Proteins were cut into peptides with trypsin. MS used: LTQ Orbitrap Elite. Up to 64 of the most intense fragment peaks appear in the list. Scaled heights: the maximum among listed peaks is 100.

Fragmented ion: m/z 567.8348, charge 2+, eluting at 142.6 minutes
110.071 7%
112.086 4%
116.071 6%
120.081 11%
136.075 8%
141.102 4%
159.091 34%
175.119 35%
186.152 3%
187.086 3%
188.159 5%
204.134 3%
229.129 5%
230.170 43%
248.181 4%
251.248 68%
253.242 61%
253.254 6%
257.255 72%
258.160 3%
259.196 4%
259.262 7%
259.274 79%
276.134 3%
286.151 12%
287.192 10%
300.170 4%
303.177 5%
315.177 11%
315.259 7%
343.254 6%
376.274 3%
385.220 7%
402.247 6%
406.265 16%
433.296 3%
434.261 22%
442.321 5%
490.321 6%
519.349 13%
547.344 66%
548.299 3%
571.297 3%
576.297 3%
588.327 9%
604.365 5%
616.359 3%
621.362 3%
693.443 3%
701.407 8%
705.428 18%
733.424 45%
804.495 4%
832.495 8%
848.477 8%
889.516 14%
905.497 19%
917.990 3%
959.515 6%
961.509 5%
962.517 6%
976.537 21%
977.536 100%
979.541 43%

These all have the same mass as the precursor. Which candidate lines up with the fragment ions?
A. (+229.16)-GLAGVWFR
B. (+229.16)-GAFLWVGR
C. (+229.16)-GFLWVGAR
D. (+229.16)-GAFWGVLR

It is C, (+229.16)-GFLWVGAR. Matched b and y fragment ions: 3 for A, 3 for B, 12 for C and 3 for D.

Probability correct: 99%
Peak identities: 547.344 b3; 733.424 b4; 230.170 whole tag; 175.119 y1; 159.091 imm W; 434.261 b2; 705.428 a4; 406.265 a2; 889.516 b6; 519.349 a3; 286.151 y3-NH3; 120.081 imm F; 287.192 b1; 588.327 y5; 701.407 y6; 832.495 b5; 848.477 y7; 385.220 y4-NH3; 402.247 y4; 229.129 y2-NH3; 303.177 y3; 259.196 a1; 112.086 imm R-NH3; 804.495 a5; 571.297 y5-NH3